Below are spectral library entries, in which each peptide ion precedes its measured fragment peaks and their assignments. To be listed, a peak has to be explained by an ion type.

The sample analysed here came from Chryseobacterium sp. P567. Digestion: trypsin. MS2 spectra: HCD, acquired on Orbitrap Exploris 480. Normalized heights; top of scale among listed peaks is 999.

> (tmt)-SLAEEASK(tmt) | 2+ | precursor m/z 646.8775
(230.170,999) [whole tag]; (289.208,114) [a1]; (317.202,414) [b1]; (376.276,327) [y1]; (402.292,123) [a2]
(412.277,28) [b2-H2O]; (430.286,391) [b2]; (463.308,275) [y2]; (473.328,44) [a3]; (501.323,276) [b3]
(534.345,336) [y3]; (602.372,64) [a4]; (630.366,338) [b4]; (637.874,353) [precursor-H2O++]; (663.386,303) [y4]
(731.414,81) [a5]; (759.408,359) [b5]; (792.430,301) [y5]; (802.447,40) [a6]; (830.443,221) [b6]
(845.454,21) [y6-H2O]; (863.466,381) [y6]; (917.480,131) [b7]; (958.533,22) [y7-H2O]; (976.554,233) [y7]
Reliability: 99%

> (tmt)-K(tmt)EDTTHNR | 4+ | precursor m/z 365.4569
(110.071,864) [immonium H]; (112.087,47) [immonium R-NH3]; (158.093,23) [y1-NH3]; (175.119,177) [y1]; (213.614,327) [y3++]
(230.171,165) [whole tag]; (252.110,37) [int(HN)]; (255.133,23) [y4-H2O++]; (264.138,60) [y4++]; (272.136,159) [y2-NH3]
(289.162,420) [y2]; (294.218,117) [b1++]; (314.662,34) [y5++]; (358.740,219) [b2++]; (360.955,54) [precursor-H2O++++]
(361.205,52) [precursor-NH3++++]; (409.194,58) [y3-NH3]; (416.253,999) [b3++]; (426.222,442) [y3]; (457.772,132) [b4-H2O++]
(466.777,212) [b4++]; (508.296,118) [b5-H2O++]; (509.258,28) [y4-H2O]; (517.301,125) [b5++]; (527.269,107) [y4]
(628.313,29) [y5]
Reliability: 99%

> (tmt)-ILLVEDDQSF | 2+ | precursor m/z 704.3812
(120.081,541) [immonium F]; (166.086,297) [y1]; (230.170,480) [whole tag]; (235.108,76) [y2-H2O]; (253.118,198) [y2]
(315.259,79) [a1]; (343.255,260) [b1]; (456.339,484) [b2]; (541.428,60) [a3]; (569.422,999) [b3]
(668.491,648) [b4]; (797.532,280) [b5]; (912.561,190) [b6]; (1027.587,334) [b7]; (1155.645,58) [b8]
Reliability: 99%

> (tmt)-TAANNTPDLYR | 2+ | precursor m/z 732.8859
(136.076,131) [immonium Y]; (158.092,89) [y1-NH3]; (175.119,573) [y1]; (213.087,119) [int(PD)]; (230.170,914) [whole tag]
(303.224,154) [a1]; (321.156,100) [y2-NH3]; (326.171,112) [int(PDL)]; (331.218,326) [b1]; (338.183,87) [y2]
(374.261,69) [a2]; (402.256,255) [b2]; (445.299,76) [a3]; (451.267,999) [y3]; (473.292,187) [b3]
(587.335,241) [b4]; (646.321,158) [y5-NH3]; (663.346,247) [y5]; (701.378,312) [b5]; (723.878,184) [precursor-H2O++]
(724.375,375) [precursor-NH3++]; (764.391,105) [y6]; (774.433,85) [a6]; (802.425,441) [b6]; (861.404,66) [y7-NH3]
(878.431,67) [y7]; (992.478,166) [y8]; (997.483,92) [b8-NH3]; (1014.507,686) [b8]; (1063.517,245) [y9]
(1127.588,115) [b9]; (1134.548,313) [y10]
Reliability: 99%